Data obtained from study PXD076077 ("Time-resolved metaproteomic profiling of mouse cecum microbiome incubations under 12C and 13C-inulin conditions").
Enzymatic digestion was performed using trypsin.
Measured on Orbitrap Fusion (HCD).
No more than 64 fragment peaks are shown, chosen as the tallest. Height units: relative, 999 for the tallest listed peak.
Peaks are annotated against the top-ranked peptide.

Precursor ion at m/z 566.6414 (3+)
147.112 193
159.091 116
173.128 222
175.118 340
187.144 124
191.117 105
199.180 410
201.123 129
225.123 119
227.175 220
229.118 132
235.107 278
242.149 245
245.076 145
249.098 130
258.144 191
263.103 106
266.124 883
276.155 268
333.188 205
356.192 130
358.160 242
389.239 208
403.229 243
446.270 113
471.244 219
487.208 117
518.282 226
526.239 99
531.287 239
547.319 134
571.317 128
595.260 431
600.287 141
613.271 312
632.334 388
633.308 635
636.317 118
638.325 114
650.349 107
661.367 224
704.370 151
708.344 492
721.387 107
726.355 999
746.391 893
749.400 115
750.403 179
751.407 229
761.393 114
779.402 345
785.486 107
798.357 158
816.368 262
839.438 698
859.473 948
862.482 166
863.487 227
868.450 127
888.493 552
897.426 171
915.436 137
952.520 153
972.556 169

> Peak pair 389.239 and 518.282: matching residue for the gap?
Difference 129.043, in line with glutamate (E) (residue mass 129.043).

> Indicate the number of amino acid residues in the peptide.
Length: 14 residues.

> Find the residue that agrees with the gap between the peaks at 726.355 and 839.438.
The interval measures 113.083 and matches leucine or isoleucine (L/I), residue mass 113.084.

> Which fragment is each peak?
147.112 -> y1 +K, 276.155 -> y2 +E, 389.239 -> y3 +I, 518.282 -> y4 +E, 633.308 -> y5 +D, 746.391 -> y6 +L, 859.473 -> y7 +L, 972.556 -> y8 +I, 266.124 -> b2 +HQ, 526.239 -> b4 +PY, 613.271 -> b5 +S, 726.355 -> b6 +L, 839.438 -> b7 +I, 952.520 -> b8 +L, 258.144 -> y2-H2O, 249.098 -> b2-NH3, 595.260 -> b5-H2O, 708.344 -> b6-H2O, 173.128 -> int SL-CO, 199.180 -> int LI-CO, 201.123 -> int SL, 227.175 -> int LI, 229.118 -> int LD, 245.076 -> int DE, 358.160 -> int LDE, 471.244 -> int LLDE

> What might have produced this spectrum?
1. HQPYSLILLDEIEK (prob. 99%)

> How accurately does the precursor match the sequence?
theoretical_mz=566.6418; error=-0.7 ppm.